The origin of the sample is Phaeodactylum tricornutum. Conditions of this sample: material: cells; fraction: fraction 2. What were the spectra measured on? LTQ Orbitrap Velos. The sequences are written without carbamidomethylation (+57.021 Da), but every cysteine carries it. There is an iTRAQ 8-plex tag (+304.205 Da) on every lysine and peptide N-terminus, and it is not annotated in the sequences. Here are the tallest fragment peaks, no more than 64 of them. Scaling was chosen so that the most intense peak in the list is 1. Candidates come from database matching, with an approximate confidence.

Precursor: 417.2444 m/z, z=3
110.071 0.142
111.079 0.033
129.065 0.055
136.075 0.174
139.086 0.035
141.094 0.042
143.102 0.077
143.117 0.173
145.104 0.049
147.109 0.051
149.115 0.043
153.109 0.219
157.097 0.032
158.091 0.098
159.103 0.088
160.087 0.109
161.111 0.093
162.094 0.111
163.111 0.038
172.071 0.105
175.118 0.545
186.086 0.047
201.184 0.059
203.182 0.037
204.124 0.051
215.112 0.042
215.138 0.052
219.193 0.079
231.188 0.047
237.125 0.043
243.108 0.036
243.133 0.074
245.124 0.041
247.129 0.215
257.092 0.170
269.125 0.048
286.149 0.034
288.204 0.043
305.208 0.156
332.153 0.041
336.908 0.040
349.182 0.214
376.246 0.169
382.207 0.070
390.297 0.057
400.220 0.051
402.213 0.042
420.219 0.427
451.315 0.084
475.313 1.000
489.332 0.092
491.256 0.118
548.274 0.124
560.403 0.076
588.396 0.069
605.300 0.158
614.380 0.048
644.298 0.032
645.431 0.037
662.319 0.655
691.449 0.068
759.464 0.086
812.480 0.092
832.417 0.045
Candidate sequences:
1. IGIGGGAASSR - very strong
PTMs: only the fixed ones | Molecular formula: C45[13C]7H92N17[15N]O17 | Calculated mass: 1248.7093 Da | Error: +1.7 ppm | Intensity explained: 58% | Cleavages seen: 9 of 10 | Measured neutral mass: 1248.711 Da | Stretches of unproven order: none
Matched peaks:
b2	475.313
y8	662.319
y1	175.118
y4	420.219
y3	349.182
y7	605.300
cleaved tag	305.208
y6	548.274
y5	491.256
internal GGG	172.071
y1-NH3	158.091
b7-H2O	812.480
b6	759.464
a3	560.403
b3	588.396
a1	390.297
internal GA	129.065
internal GGA	186.086
y10	832.417
y5-H2O 2+	237.125
y4-H2O	402.213
y3-NH3	332.153
y2-NH3	245.124
b4	645.431
internal GGGA	243.108